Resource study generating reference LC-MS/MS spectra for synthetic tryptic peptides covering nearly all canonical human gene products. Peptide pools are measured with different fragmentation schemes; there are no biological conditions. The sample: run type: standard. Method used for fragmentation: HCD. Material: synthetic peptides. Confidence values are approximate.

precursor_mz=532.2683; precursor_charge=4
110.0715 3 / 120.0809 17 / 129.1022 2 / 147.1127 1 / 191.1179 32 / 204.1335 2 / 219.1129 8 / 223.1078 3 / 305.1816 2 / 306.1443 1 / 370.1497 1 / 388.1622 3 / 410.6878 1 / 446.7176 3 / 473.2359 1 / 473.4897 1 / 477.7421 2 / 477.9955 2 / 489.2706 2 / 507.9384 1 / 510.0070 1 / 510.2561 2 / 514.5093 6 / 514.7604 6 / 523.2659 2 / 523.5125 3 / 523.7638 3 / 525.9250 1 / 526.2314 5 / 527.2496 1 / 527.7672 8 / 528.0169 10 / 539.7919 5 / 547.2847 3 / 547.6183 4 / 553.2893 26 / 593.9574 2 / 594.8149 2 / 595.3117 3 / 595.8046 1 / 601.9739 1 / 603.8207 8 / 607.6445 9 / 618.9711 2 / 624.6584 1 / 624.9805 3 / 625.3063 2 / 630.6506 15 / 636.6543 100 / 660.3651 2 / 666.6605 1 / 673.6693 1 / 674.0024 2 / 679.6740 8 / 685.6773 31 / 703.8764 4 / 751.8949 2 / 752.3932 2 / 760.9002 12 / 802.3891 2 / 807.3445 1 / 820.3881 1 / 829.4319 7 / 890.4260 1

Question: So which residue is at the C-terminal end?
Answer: It is lysine (K).

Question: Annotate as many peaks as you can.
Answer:
- 110.0715: imm H
- 120.0809: imm F
- 129.1022: y1-H2O
- 147.1127: y1
- 191.1179: a2
- 204.1335: y2
- 219.1129: b2
- 305.1816: y3
- 306.1443: b3
- 370.1497: internal SYH-H2O
- 388.1622: internal SYH
- 477.7421: y16++++
- 477.9955: y16++++ M+1
- 489.2706: y8++
- 514.5093: y17++++
- 514.7604: y17++++ M+1
- 527.7672: prec-H2O++++
- 528.0169: prec-NH3++++
- 539.7919: y9++
- 553.2893: y14+++
- 594.8149: y10-H2O++
- 595.3117: y10-NH3++
- 603.8207: y10++
- 607.6445: y15+++
- 636.6543: y16+++
- 660.3651: y11++
- 685.6773: y17+++
- 703.8764: y12++
- 751.8949: y13-H2O++
- 752.3932: y13-NH3++
- 760.9002: y13++
- 807.3445: b7
- 829.4319: y14++

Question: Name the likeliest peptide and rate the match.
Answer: AFSYHNSLQTHERLHTGK (confidence 0.99)